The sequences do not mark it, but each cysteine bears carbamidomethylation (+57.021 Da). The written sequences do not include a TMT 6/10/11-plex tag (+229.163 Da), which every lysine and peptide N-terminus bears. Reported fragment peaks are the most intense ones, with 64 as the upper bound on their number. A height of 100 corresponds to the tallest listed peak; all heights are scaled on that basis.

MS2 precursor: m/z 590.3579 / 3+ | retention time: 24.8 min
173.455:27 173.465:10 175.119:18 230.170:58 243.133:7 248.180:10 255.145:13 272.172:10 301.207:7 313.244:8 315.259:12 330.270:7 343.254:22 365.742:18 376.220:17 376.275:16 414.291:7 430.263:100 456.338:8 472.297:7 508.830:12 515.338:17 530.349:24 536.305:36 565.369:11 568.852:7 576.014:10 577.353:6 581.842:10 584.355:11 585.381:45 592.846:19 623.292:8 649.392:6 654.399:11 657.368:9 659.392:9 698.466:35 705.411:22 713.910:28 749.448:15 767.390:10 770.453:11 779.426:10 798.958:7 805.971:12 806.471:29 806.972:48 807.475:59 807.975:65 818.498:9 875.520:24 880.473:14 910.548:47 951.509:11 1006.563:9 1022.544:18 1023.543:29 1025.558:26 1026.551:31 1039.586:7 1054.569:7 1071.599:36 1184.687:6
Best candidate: ILELPDETKPR
Confidence: 0.99
Not ruled out: nothing close
Monoisotopic mass: 1768.0500 Da
Mass error: +1.0 ppm
Bonds covered: 8 of 10
Protein match: Sterile alpha motif domain-containing protein 15 (SAMD15, Q9P1V8)
Protein positions: 403-413
Measured neutral mass: 1768.052 Da
Peak identities: 175.119 y1, 272.172 y2, 365.742 y4^2, 430.263 y5^2, 1071.599 y7, 536.305 y7^2, 1184.687 y8, 592.846 y8^2, 657.368 y9^2, 713.910 y10^2, 343.254 b1, 456.338 b2, 585.381 b3, 698.466 b4, 910.548 b6, 1039.586 b7, 749.448 b9^2, 255.145 y2-NH3, 1054.569 y7-NH3, 315.259 a1, 584.355 prec-H2O^3, 230.170 tag ion

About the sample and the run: In terms of species, the sample is from Homo sapiens. Conditions of this sample: material: sperm from semen; clinical group: normal. Digestion enzyme: trypsin. Setup: Orbitrap Fusion, HCD.